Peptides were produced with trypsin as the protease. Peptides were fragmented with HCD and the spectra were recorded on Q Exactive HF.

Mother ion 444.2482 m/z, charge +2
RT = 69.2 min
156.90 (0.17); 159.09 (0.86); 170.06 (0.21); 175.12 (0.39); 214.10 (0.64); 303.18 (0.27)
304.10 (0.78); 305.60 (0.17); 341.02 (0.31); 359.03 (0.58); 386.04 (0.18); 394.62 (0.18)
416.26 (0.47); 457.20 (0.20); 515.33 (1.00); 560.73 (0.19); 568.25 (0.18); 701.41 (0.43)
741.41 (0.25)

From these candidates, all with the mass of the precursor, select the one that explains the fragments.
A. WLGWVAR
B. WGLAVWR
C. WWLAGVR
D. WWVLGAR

Option D, WWVLGAR.

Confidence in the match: secure, 99%
Interpreted peaks: 159.09: Imm-W, 175.12: y1, 303.18: y3, 416.26: y4, 515.33: y5, 701.41: y6